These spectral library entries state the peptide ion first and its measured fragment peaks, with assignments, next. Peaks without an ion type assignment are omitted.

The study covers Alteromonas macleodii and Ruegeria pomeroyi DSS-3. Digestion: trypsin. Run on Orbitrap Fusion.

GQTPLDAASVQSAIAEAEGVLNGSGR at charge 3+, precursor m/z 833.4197
169.061 18 b2-17
173.092 16 int. AE-28
175.119 19 y1
183.149 12 int. PL-28
185.128 12 int. AI
186.087 47 b2
187.071 10 int. DA
201.087 32 int. AE
211.144 8 int. PL
232.140 17 y2
258.108 10 int. DAA
269.124 8 b3-18
270.108 27 b3-17
272.124 12 int. AEA
287.135 42 b3
315.168 8 int. SVQ
319.171 8 y3
326.171 27 int. PLD
376.193 33 y4
397.207 11 int. PLDA
473.206 8 y5-17
490.237 58 y5
603.321 75 y6
665.324 9 b7-18
702.389 24 y7
736.364 11 b8-18
742.387 8 y8-17
754.375 15 b8
759.410 100 y8
823.397 9 b9-18
888.452 53 y9
922.463 16 b10-18
940.474 14 b10
959.490 48 y10
1071.514 9 y11-17
1088.530 42 y11
1159.569 57 y12
1226.602 13 b13
1272.653 19 y13
1430.728 10 y15
Certainty: 99%